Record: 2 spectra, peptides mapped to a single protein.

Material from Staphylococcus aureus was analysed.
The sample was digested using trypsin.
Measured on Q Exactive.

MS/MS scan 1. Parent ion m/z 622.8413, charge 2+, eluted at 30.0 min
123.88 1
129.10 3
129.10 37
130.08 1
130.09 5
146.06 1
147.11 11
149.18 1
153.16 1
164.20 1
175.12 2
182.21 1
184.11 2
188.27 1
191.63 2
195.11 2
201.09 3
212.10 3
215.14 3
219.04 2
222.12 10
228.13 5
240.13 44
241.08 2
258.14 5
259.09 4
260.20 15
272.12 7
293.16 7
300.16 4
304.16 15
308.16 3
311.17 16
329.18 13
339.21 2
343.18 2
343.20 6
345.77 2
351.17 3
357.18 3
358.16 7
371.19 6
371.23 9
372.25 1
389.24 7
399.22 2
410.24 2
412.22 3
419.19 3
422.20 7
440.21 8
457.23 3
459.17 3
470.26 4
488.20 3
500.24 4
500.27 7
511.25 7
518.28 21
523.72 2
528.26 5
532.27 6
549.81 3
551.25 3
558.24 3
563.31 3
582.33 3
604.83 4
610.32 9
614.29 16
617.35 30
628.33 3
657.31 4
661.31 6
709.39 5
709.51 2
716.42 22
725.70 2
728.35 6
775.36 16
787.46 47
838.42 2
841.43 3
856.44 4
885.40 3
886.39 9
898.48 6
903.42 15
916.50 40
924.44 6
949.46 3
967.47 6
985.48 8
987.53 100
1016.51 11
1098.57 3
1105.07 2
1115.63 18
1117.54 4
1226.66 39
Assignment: EKAEAVVEEIK
ID confidence: very strong
Peak annotations: y1-H2O at 129.10, y1-NH3 at 130.09, y1 at 147.11, internal AE at 201.09, b2-H2O at 240.13, internal EE-H2O at 241.08, b2 at 258.14, internal EE at 259.09, y2 at 260.20, internal AEA at 272.12, internal EAV at 300.16, b3-H2O at 311.17, b3 at 329.18, internal VEE at 358.16, internal AEAV at 371.19, y3-H2O at 371.23, y3 at 389.24, internal EAVV at 399.22, b4-H2O at 440.21, internal VVEE at 457.23, y4-H2O at 500.27, b5-H2O at 511.25, y4 at 518.28, y10-NH3 2+ at 549.81, b6-H2O at 610.32, y5 at 617.35, b6 at 628.33, b7-H2O at 709.39, y6 at 716.42, y7 at 787.46, b8-H2O at 838.42, b8 at 856.44, y8-H2O at 898.48, y8 at 916.50, b9-H2O at 967.47, b9 at 985.48, y9 at 987.53, b10 at 1098.57, y10 at 1115.63

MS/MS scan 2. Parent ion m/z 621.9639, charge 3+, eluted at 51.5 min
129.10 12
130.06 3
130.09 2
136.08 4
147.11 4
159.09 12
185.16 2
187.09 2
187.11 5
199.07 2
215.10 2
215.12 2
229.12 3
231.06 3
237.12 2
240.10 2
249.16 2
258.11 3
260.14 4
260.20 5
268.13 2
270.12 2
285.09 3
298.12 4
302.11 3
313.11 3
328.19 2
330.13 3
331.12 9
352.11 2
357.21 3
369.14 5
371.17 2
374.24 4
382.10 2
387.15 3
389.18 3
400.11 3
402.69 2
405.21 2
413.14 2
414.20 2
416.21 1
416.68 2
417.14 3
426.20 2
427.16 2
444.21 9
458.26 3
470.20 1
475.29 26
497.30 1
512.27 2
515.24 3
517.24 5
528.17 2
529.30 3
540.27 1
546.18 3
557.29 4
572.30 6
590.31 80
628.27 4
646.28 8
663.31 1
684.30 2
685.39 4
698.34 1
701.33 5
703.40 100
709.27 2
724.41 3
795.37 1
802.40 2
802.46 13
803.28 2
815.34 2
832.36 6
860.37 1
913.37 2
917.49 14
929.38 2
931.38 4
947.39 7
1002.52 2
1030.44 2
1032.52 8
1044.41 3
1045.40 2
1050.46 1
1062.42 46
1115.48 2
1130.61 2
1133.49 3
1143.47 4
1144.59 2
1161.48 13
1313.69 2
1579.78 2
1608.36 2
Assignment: MKEQEWDDVIDTNLK
ID confidence: very strong
Peak annotations: y1-H2O at 129.10, y1-NH3 at 130.09, y1 at 147.11, immonium W at 159.09, internal DV-CO at 187.11, internal DV at 215.10, internal ID at 229.12, internal DD at 231.06, internal EQ-H2O at 240.10, internal EQ at 258.11, b2 at 260.14, y2 at 260.20, internal WD at 302.11, internal DTN-H2O at 313.11, internal DVI at 328.19, internal DDV at 330.13, internal DTN at 331.12, y3-NH3 at 357.21, internal EQE-H2O at 369.14, b3-H2O at 371.17, y3 at 374.24, internal EQE at 387.15, b3 at 389.18, b6 2+ at 416.68, internal WDD at 417.14, internal IDTN at 444.21, y4-NH3 at 458.26, y4 at 475.29, internal KEQE at 515.24, b4 at 517.24, internal EWDD at 546.18, y5-H2O at 572.30, y5 at 590.31, b5-H2O at 628.27, b5 at 646.28, y6-H2O at 685.39, y6 at 703.40, y7 at 802.46, b6-NH3 at 815.34, b6 at 832.36, y8 at 917.49, b7-H2O at 929.38, b7 at 947.39, y9 at 1032.52, b8-H2O at 1044.41, b8-NH3 at 1045.40, b8 at 1062.42, a9 at 1133.49, b9-H2O at 1143.47, b9 at 1161.48

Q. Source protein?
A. 3-oxoacyl-[acyl-carrier-protein] reductase FabG (fabG, P0A0H9).

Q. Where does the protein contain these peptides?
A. EKAEAVVEEIK (40-50), MKEQEWDDVIDTNLK (101-115).

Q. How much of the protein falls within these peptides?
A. Sequence coverage is 11% (26 of 246 residues).